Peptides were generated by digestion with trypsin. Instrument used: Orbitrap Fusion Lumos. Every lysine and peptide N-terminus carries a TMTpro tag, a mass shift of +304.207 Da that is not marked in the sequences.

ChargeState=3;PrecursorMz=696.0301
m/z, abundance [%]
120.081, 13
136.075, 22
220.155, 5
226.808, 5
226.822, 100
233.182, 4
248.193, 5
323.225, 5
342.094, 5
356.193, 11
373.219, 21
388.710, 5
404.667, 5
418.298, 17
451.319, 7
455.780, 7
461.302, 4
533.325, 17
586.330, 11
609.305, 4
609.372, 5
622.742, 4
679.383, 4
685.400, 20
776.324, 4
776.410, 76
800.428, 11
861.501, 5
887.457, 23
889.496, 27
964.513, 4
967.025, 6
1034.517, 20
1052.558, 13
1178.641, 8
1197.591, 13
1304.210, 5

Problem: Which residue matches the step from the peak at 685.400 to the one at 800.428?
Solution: The residue matching the gap of 115.028 is aspartate (D), residue mass 115.027.

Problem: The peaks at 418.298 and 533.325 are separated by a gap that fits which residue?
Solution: Spacing 115.027 -> aspartate (D), residue mass 115.027.

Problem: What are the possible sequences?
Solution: LDQDLYFSDVNVPTR (secure, 99%)

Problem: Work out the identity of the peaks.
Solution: y3 373.219, y5 586.330, y6 685.400, y7 800.428, y8 887.457, y9 1034.517, y10 1197.591, b1 418.298, b2 533.325, b4 776.410, b5 889.496, b6 1052.558, y3-NH3 356.193, a5 861.501, imm(F) 120.081, imm(Y) 136.075

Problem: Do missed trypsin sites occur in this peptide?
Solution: Zero missed sites.

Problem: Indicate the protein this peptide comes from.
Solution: PA14 domain-containing protein (Bd3184, Q6MIH4), residues 107 to 121.

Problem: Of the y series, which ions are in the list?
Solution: y3, y5, y6, y7, y8, y9 and y10.